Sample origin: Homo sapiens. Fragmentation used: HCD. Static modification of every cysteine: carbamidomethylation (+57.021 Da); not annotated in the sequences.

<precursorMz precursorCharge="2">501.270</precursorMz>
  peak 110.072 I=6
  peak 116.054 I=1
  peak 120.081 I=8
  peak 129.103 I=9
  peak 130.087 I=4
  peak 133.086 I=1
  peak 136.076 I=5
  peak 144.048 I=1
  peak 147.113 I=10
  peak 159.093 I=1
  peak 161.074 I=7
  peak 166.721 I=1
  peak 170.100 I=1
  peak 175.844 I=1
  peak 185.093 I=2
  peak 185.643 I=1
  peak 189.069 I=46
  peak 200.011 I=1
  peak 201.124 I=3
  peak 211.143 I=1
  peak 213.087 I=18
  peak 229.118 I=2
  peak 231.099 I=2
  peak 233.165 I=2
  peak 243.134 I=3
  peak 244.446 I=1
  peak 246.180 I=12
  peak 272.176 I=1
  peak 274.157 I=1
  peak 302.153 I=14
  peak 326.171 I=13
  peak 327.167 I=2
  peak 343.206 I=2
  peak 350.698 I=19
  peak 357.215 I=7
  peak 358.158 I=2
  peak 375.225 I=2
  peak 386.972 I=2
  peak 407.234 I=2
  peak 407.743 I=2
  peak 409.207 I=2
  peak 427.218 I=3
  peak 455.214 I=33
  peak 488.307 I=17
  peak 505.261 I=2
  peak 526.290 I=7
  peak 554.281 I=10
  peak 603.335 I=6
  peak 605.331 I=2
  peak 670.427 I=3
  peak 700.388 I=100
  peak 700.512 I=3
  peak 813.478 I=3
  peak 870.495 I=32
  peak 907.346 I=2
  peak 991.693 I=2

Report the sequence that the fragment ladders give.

Precursor m/z = 501.270, charge = 2+, neutral mass = 1000.525 Da.

y fragments, read from the C-terminus, starting with one water and one proton (19.018):
y1 147.113: +128.095 = K
y2 246.180: +99.067 = V
y3 375.225: +129.045 = E
y4 488.307: +113.082 = L/I
y5 603.335: +115.028 = D
y6 700.388: +97.053 = P
y7 813.478: +113.090 = L/I
y8 870.495: +57.017 = G
Mass difference, last y ion to MH+: 131.04 = M

b ladder (N-terminus first), start = proton (1.007):
b2 189.069: +188.062 = possibly G + M, or S + T
b3 302.153: +113.084 = L/I

The matched peptide reads MGLPDLEVK and has a calculated mass of 1000.526 Da. Note that the steps do not separate L from I.

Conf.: very high
Peak labels:
m/z 147.113: y1
m/z 246.180: y2
m/z 375.225: y3
m/z 488.307: y4
m/z 603.335: y5
m/z 700.388: y6
m/z 350.698: y6(2+)
m/z 813.478: y7
m/z 870.495: y8
m/z 189.069: b2
m/z 302.153: b3
m/z 129.103: y1-H2O
m/z 130.087: y1-NH3
m/z 357.215: y3-H2O
m/z 161.074: a2
m/z 274.157: a3
m/z 185.093: PD-CO internal
m/z 201.124: DL-CO internal
m/z 211.143: LP internal
m/z 213.087: PD internal
m/z 229.118: DL internal
m/z 243.134: LE internal
m/z 326.171: LPD internal
m/z 455.214: PDLE internal
m/z 554.281: PDLEV internal